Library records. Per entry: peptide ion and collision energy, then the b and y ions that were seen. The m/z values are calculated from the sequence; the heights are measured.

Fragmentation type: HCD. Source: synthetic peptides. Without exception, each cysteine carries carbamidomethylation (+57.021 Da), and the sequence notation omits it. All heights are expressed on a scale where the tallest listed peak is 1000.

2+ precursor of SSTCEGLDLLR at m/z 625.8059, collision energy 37
686.420  1000 <y6>
815.462  666 <y7>
401.287  479 <y3>
975.493  417 <y8>
175.119  387 <y1>
516.314  309 <y4>
1076.541  147 <y9>
629.398  143 <y5>
175.071  127 <b2>
288.203  114 <y2>
488.250  46 <y8++>
276.119  7 <b3>
1163.573  6 <y10>
436.150  5 <b4>
565.192  5 <b5>
538.774  5 <y9++>

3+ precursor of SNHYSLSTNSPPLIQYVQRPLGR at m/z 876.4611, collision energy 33
1063.589  1000 <y19++>
339.141  705 <b3>
963.531  704 <y17++>
1145.121  674 <y20++>
768.954  333 <y13++>
1020.073  326 <y18++>
502.204  256 <b4>
920.015  195 <y16++>
869.492  195 <y15++>
175.119  169 <y1>
812.470  159 <y14++>
589.237  144 <b5>
442.277  104 <y4>

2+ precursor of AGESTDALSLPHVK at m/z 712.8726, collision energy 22
480.293  1000 <y4>
680.409  658 <y6>
793.493  393 <y7>
979.557  309 <y9>
745.336  262 <b8>
864.530  260 <y8>
593.377  240 <y5>
945.452  219 <b10>
584.322  213 <y11++>
632.252  156 <b7>
677.354  156 <y13++>
1278.632  146 <b13>
147.113  138 <y1>
561.215  138 <b6>
1167.637  133 <y11>
832.368  125 <b9>
258.108  106 <b3>
345.140  104 <b4>
446.188  85 <b5>
246.181  83 <y2>
1179.564  75 <b12>
639.820  61 <b13++>
129.066  39 <b2>
383.240  38 <y3>

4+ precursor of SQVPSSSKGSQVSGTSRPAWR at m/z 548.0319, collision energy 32
625.654  1000 <y18+++>
216.098  417 <b2>
658.677  217 <y19+++>
694.855  116 <y13++>
593.303  99 <y17+++>
315.166  88 <b3>
889.451  42 <y17++>
845.935  40 <y16++>
564.292  40 <y16+++>
758.903  33 <y14++>
802.419  29 <y15++>
666.344  23 <y12++>
175.119  17 <y1>
509.265  16 <y9++>
622.828  12 <y11++>
506.271  6 <y14+++>

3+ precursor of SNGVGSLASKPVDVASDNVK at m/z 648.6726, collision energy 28
793.923  1000 <y16++>
871.968  319 <y18++>
259.104  256 <b3>
1043.537  250 <y10>
665.354  170 <y13++>
765.412  160 <y15++>
202.082  148 <b2>
843.457  135 <y17++>
633.320  122 <y6>
147.113  117 <y1>
721.896  106 <y14++>
562.283  99 <y5>
358.172  84 <b4>
847.416  74 <y8>
629.836  71 <y12++>
522.272  59 <y10++>
586.320  54 <y11++>
773.379  52 <b9>
1258.664  39 <y12>

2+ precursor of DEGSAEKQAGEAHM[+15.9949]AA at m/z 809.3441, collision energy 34
655.784  1000 <b13++>
245.077  487 <b2>
729.302  471 <b14++>
1173.502  421 <b12>
308.127  419 <y3>
445.186  369 <y4>
302.098  353 <b3>
773.325  246 <y8>
702.288  231 <y7>
389.130  229 <b4>
516.224  227 <y5>
845.364  225 <b8>
589.210  177 <b6>
1029.478  172 <y10>
687.309  170 <y14++>
916.401  164 <b9>
764.820  146 <b15++>
460.167  126 <b5>
901.383  116 <y9>
1102.465  112 <b11>
751.831  90 <y15++>
1310.561  90 <b13>
717.305  78 <b7>
551.736  70 <b11++>
1158.521  60 <y11>
515.243  49 <y10++>
973.422  46 <b10>
1229.558  45 <y12>
587.255  36 <b12++>
579.764  34 <y11++>
615.283  31 <y12++>
645.266  31 <y6>
658.799  31 <y13++>
161.092  23 <y2>

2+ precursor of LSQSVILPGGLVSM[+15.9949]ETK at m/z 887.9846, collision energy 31
1034.519  1000 <y10>
1260.687  268 <y12>
1147.603  268 <y11>
515.282  160 <b5>
628.366  120 <b6>
611.271  94 <y5>
416.214  71 <b4>
329.182  55 <b3>
937.466  53 <y9>
1446.787  51 <y14>
1359.755  43 <y13>
201.123  35 <b2>
710.339  34 <y6>
741.451  32 <b7>
880.444  30 <y8>
524.238  25 <y4>
147.113  17 <y1>
517.763  16 <y10++>
248.160  14 <y2>
823.423  13 <y7>
574.305  10 <y11++>
377.203  8 <y3>

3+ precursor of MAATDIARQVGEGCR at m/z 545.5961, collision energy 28
716.852  1000 <y13++>
752.370  639 <y14++>
681.333  354 <y12++>
203.085  209 <b2>
630.809  181 <y11++>
573.296  130 <y10++>
274.122  72 <b3>
516.754  64 <y9++>
578.235  62 <y5>
392.171  24 <y3>
481.235  18 <y8++>
479.742  15 <b9++>
677.304  12 <y6>
175.119  12 <y1>
375.170  10 <b4>
805.362  9 <y7>
490.197  7 <b5>
958.477  6 <b9>
622.309  6 <b12++>
521.214  5 <y4>
415.713  4 <b8++>
557.787  3 <b11++>
603.281  3 <b6>
830.419  2 <b8>
529.277  2 <b10++>
289.621  2 <y5++>
339.155  2 <y6++>

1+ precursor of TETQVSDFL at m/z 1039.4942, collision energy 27
559.272  1000 <b5>
460.204  710 <b4>
908.400  400 <b8>
761.331  341 <b7>
231.098  291 <b2>
646.304  155 <b6>
580.298  149 <y5>
332.145  109 <b3>
708.356  106 <y6>
481.229  76 <y4>
279.170  29 <y2>
394.197  28 <y3>

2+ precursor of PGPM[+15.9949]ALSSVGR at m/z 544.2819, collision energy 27
467.245  1000 <y9++>
495.755  311 <y10++>
505.273  267 <y5>
689.394  231 <y7>
618.357  193 <y6>
990.504  138 <y10>
470.207  81 <b5>
836.429  80 <y8>
175.119  73 <y1>
399.170  72 <b4>
418.241  69 <y4>
155.081  61 <b2>
583.291  58 <b6>
933.482  54 <y9>
232.140  51 <y2>

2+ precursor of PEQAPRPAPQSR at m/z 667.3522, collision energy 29
554.305  1000 <y10++>
655.352  297 <y6>
175.119  245 <y1>
355.161  231 <b3>
426.198  178 <b4>
227.103  162 <b2>
679.352  145 <b6>
454.757  119 <y8++>
847.442  104 <b8>
487.262  88 <y4>
536.780  66 <b10++>
1159.585  59 <b11>
490.275  46 <y9++>
618.826  39 <y11++>
580.296  38 <b11++>
262.151  24 <y2>

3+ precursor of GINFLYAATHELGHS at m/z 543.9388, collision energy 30
543.254  1000 <y10++>
599.796  785 <y11++>
922.438  447 <y9>
171.113  419 <b2>
730.352  411 <y13++>
285.156  397 <b3>
1085.501  389 <y10>
851.401  346 <y8>
461.723  346 <y9++>
673.330  283 <y12++>
780.363  162 <y7>
432.224  152 <b4>
243.109  151 <y2>
106.050  142 <y1>
426.204  137 <y8++>
542.257  136 <y5>
679.316  126 <y6>
207.111  115 <y4++>
413.214  114 <y4>
340.162  98 <y6++>

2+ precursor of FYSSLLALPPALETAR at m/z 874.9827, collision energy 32
854.473  1000 <y8>
1038.594  299 <y10>
967.557  241 <y9>
1151.678  197 <y11>
311.139  50 <b2>
1438.826  38 <y14>
757.420  33 <y7>
347.204  33 <y3>
1264.762  29 <y12>
1351.794  20 <y13>
398.171  18 <b3>
782.408  18 <b7>
427.740  17 <y8++>
175.119  17 <y1>
711.371  15 <b6>
598.287  14 <b5>
589.330  9 <y5>
660.367  9 <y6>
895.492  7 <b8>
485.203  7 <b4>
246.156  6 <y2>

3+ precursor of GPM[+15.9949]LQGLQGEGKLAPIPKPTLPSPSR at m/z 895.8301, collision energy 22
854.473  1000 <y8>
540.314  900 <y10++>
543.260  774 <b5>
1079.621  753 <y10>
1072.101  711 <b21++>
1072.115  711 <y21++>
645.382  708 <y12++>
415.201  518 <b4>
923.033  479 <y18++>
698.866  462 <b14++>
302.117  452 <b3>
803.935  435 <b16++>
1289.758  406 <y12>
841.424  307 <b8>
713.365  293 <b7>
987.063  222 <y19++>
1136.145  190 <y22++>
1396.725  190 <b14>
1192.687  182 <y23++>
1192.705  182 <y11>
680.901  165 <y13++>
916.509  147 <b18++>
600.281  144 <b6>
830.001  135 <y16++>
1027.488  118 <b10>
427.740  117 <y8++>
1606.862  114 <b16>
747.393  104 <b15++>
155.081  56 <b2>